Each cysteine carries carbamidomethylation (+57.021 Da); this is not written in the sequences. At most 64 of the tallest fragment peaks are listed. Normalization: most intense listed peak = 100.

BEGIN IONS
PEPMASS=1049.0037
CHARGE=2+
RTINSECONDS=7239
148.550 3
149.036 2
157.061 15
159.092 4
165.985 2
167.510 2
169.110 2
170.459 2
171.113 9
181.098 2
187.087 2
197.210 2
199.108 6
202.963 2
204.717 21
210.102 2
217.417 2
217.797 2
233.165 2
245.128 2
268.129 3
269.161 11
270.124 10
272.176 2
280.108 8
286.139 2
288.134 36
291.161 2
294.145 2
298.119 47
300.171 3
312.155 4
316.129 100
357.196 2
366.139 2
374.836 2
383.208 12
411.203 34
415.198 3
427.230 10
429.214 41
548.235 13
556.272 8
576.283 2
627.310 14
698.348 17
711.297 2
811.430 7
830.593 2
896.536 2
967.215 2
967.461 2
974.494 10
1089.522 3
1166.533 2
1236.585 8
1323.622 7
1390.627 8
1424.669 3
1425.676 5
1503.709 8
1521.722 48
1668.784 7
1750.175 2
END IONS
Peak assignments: y2 = 269.16, y4 = 427.23, y5 = 556.27, y6 = 627.31, y7 = 698.35, y8 = 811.43, y9 = 974.49, y10 = 1089.52, y11 = 1236.59, y12 = 1323.62, y13 = 1424.67, y14 = 1521.72, y15 = 1668.78, b2 = 316.13, b3 = 429.21, b4 = 576.28, y14-H2O = 1503.71, b2-H2O = 298.12, b3-H2O = 411.20, a2 = 288.13, internal-PT-CO = 171.11, internal-PT-H2O = 181.10, internal-PT = 199.11, internal-FP = 245.13, internal-PTS-H2O = 268.13, internal-WL-CO = 272.18, internal-PTS = 286.14, internal-WL = 300.17, internal-PTSFD = 548.24, internal-PTSFDY = 711.30, imm. W = 159.09
Candidate: EWLFPTSFDYLAAEASHL
P(correct): 0.99
Mods: none
Error: +1.8 ppm
Explained intensity: 78%
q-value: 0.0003
Precursor neutral mass: 2095.993 Da

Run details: Proteins were digested with trypsin. Mass spectrometer: Q Exactive.